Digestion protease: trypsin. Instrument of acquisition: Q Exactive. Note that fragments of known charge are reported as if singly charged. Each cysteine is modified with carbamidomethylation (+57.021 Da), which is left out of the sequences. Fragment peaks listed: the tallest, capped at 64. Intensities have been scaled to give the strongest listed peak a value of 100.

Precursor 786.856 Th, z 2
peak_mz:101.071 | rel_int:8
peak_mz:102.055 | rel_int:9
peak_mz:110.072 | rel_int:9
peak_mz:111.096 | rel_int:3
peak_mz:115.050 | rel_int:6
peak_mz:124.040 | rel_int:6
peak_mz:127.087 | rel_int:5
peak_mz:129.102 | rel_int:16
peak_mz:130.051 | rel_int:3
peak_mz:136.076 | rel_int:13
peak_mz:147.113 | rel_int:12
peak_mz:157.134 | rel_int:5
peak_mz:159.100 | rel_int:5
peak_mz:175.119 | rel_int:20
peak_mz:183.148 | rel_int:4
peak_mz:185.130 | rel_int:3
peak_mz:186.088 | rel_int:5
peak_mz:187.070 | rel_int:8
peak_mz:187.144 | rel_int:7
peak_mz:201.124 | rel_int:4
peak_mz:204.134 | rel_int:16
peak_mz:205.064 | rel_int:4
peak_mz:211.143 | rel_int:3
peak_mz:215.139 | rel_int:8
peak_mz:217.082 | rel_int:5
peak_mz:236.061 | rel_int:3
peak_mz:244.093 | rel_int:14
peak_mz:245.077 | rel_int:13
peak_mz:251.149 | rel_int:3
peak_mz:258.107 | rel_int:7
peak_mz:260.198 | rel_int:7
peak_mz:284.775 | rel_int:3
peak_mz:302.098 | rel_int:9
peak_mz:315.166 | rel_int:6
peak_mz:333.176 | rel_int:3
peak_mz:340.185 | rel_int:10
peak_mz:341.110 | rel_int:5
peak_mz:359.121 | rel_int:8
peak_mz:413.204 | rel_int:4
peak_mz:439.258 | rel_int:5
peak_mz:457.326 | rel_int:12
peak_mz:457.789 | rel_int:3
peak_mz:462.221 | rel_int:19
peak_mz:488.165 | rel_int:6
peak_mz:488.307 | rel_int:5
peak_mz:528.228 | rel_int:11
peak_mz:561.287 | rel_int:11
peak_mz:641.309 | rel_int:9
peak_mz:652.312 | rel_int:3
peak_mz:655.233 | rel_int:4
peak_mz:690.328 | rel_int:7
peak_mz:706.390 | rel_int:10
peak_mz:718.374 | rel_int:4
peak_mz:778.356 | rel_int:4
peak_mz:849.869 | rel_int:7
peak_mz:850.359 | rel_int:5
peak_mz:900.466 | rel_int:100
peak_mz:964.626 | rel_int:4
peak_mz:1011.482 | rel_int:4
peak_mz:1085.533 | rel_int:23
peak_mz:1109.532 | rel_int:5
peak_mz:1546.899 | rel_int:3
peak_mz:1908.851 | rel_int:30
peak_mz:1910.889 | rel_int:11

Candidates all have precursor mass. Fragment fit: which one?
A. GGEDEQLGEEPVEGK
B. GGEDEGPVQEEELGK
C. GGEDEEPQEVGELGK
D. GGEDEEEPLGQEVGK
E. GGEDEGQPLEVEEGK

Best fit: E
The counts of b and y ions that match are 8 for A, 7 for B, 7 for C, 7 for D and 12 for E.

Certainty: 99%
Fragment assignments: immonium Q (101.071), immonium E (102.055), b2 (115.050), y1-18 (129.102), y1 (147.113), internal PL-28 (183.148), internal GQ (186.088), internal GE (187.070), y2 (204.134), internal PL (211.143), internal ED-28 (217.082), b3 (244.093), internal ED (245.077), internal GED (302.098), y3-18 (315.166), y3 (333.176), internal PLE (340.185), b4-18 (341.110), b4 (359.121), internal PLEV (439.258), y4 (462.221), b5 (488.165), y5 (561.287), b7-18 (655.233), y6 (690.328), y8 (900.466), y10 (1085.533)